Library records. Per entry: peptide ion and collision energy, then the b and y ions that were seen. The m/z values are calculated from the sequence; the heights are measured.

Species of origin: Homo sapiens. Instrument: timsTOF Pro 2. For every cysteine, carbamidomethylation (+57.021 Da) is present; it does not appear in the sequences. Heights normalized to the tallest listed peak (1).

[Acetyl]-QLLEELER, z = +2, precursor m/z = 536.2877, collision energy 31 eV
- 175.119;0.063 y1
- 284.160;0.142 b2
- 304.162;0.109 y2
- 397.245;0.054 b3
- 417.246;0.154 y3
- 526.287;0.035 b4
- 546.288;0.460 y4
- 655.330;0.044 b5
- 675.331;1.000 y5
- 768.414;0.020 b6
- 897.456;0.019 b7

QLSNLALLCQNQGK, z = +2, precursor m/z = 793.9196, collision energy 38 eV
- 329.182;0.473 b3
- 332.193;0.636 y3
- 443.225;0.969 b4
- 446.236;0.589 y4
- 556.309;1.000 b5
- 627.346;0.674 b6
- 734.325;0.760 y6
- 847.409;0.674 y7
- 853.514;0.682 b8
- 960.493;0.434 y8
- 1013.545;0.411 b9
- 1031.530;0.690 y9
- 1144.614;0.202 y10
- 1258.657;0.395 y11
- 1345.689;0.326 y12

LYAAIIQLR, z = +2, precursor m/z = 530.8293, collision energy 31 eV
- 277.155;0.625 b2
- 348.192;0.515 b3
- 419.229;1.000 b4
- 529.346;0.699 y4
- 532.313;0.375 b5
- 642.430;0.640 y5
- 713.467;0.463 y6
- 784.504;0.456 y7
- 947.567;0.368 y8

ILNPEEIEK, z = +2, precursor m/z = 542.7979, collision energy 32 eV
- 227.175;0.555 b2
- 276.155;0.390 y2
- 389.239;0.370 y3
- 518.282;0.540 y4
- 647.325;0.559 y5
- 696.356;0.197 b6
- 744.377;1.000 y6
- 809.440;0.398 b7
- 858.420;0.795 y7
- 971.504;0.508 y8

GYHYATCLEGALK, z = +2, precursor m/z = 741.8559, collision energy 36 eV
- 260.197;0.723 y2
- 358.151;0.890 b3
- 388.255;1.000 y4
- 517.298;0.652 y5
- 521.214;0.671 b4
- 592.251;0.478 b5
- 693.299;0.510 b6
- 790.413;0.303 y7
- 853.330;0.922 b7
- 891.460;0.187 y8
- 962.498;0.645 y9
- 1095.456;0.058 b9
- 1125.561;0.058 y10
- 1152.478;0.168 b10
- 1223.515;0.355 b11
- 1262.620;0.478 y11

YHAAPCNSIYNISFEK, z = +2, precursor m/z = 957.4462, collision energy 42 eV
- 301.130;0.687 b2
- 372.167;0.789 b3
- 423.224;0.347 y3
- 443.204;0.796 b4
- 510.256;1.000 y4
- 700.287;0.490 b6
- 737.383;0.728 y6
- 1177.510;0.585 b10
- 1471.689;0.837 y12
- 1613.763;0.517 y14
- 1638.737;0.449 b14

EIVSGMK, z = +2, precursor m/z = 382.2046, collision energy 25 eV
- 278.153;0.386 y2
- 335.175;0.466 y3
- 422.207;0.899 y4
- 521.275;1.000 y5
- 634.359;0.601 y6